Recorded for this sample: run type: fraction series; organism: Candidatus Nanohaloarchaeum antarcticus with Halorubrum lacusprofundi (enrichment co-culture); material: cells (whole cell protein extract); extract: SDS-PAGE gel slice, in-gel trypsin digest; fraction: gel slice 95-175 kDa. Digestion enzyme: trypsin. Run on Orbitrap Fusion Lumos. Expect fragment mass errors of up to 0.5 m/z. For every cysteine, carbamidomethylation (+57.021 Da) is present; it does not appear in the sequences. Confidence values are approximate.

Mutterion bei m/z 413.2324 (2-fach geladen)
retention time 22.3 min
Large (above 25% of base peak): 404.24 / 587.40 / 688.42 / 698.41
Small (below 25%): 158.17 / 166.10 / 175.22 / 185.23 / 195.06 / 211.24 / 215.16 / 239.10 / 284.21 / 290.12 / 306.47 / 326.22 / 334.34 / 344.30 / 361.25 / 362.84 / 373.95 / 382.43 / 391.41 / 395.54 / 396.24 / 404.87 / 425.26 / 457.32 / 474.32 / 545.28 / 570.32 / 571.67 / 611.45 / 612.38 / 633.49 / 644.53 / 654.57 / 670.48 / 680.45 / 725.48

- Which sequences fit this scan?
  #1 HTLIGER | secure

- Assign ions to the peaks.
  y1-NH3 (158.17), y1 (175.22), a2 (211.24), b2 (239.10), b3-H2O (334.34), y3-NH3 (344.30), y3 (361.25), precursor-H2O 2+ (404.24), y4-NH3 (457.32), y4 (474.32), y5 (587.40), y6-H2O (670.48), y6 (688.42)

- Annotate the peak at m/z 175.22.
  m/z 175.22 represents y1, namely the last residue (R), charge 1+.